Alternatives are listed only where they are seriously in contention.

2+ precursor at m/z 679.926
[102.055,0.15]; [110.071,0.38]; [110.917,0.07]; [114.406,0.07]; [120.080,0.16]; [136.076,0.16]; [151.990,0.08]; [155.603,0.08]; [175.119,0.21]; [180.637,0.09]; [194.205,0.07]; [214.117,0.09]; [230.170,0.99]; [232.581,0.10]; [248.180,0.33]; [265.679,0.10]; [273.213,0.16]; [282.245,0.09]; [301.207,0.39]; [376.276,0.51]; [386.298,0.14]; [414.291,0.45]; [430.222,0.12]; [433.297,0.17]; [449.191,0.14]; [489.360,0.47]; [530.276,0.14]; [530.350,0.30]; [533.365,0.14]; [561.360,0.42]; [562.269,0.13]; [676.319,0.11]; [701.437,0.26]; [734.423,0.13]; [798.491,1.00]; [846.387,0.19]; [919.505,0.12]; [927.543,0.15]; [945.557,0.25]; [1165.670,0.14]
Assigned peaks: y1 at 376.276; y2 at 489.360; y4 at 701.437; y5 at 798.491; y6 at 945.557; b1 at 301.207; b2 at 414.291; b3 at 561.360; y6-H2O at 927.543; a1 at 273.213; a2 at 386.298; a3 at 533.365; imm F at 120.080; intact tag at 230.170
Suggested sequence: [+229.1629]-ALFPPDLK[+229.1629]
Probability correct: 0.99
PTMs: a TMT 6/10/11-plex tag on the N-terminus and a TMT 6/10/11-plex tag on K8; Theoretical neutral mass: 1357.8375 Da; Matched intensity: 59%; Source protein: PNPLA domain-containing protein (MMP23B, A0ABI7YDC0); Position in protein: 365-372; Taxon: Felis catus

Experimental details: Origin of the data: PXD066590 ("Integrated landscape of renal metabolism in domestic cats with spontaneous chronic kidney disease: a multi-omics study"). The sample was obtained from Felis catus. Sample details: material: kidney medulla. Proteolysis was carried out with trypsin. Measured on Orbitrap Fusion Lumos.